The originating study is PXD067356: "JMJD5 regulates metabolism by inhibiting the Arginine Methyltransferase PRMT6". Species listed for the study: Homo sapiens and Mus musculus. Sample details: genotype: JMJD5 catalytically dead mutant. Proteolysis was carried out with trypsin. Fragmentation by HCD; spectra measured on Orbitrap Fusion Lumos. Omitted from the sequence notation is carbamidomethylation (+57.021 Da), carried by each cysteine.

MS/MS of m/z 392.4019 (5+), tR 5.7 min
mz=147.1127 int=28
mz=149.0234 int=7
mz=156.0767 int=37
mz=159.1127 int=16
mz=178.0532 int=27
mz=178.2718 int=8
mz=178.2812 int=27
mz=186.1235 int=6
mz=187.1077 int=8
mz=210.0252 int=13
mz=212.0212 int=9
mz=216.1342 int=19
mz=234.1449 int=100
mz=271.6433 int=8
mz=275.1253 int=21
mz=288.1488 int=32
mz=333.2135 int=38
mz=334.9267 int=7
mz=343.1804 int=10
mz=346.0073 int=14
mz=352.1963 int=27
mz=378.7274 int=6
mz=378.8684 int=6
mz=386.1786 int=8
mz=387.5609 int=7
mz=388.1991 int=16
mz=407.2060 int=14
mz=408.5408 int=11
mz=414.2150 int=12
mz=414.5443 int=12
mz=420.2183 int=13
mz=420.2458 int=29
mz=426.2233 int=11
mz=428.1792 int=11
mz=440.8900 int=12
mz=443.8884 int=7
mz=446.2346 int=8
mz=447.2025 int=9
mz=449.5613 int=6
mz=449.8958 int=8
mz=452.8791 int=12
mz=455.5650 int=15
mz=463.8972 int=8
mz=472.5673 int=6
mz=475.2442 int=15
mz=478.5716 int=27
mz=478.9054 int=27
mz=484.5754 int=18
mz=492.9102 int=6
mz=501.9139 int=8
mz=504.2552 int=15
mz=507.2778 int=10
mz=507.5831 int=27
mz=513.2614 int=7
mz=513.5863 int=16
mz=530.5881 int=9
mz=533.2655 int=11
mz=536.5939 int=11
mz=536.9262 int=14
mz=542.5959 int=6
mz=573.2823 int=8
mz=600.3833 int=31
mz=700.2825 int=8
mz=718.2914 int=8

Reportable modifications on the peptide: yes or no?
The answer is no.

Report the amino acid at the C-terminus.
K, that is, lysine.

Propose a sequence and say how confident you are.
{"NRDRPTREHTTSSSVSK": 0.99}

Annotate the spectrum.
147.1127 [y1] | 234.1449 [y2] | 333.2135 [y3] | 420.2458 [y4] | 507.2778 [y5] | 386.1786 [b3] | 271.6433 [b4^2] | 513.2614 [b8^2] | 388.1991 [b9^3] | 455.5650 [b11^3] | 484.5754 [b12^3] | 513.5863 [b13^3] | 542.5959 [b14^3] | 216.1342 [y2-18] | 504.2552 [b8-18^2] | 573.2823 [b9-17^2]

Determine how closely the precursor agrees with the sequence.
By calculation the m/z is 392.4018, which means an error of +0.3 ppm.

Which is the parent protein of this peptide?
Spliceosome-associated protein CWC15 homolog (CWC15, Q9P013, Homo sapiens), residues 75 to 91 (other genes whose proteins hold it: 1).

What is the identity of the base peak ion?
m/z 234.1449 is labelled y2, which refers to the last 2 residues (SK), charge 1+.

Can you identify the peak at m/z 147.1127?
The peak at m/z 147.1127 is assigned to y1, which represents the last residue (K), charge 1+.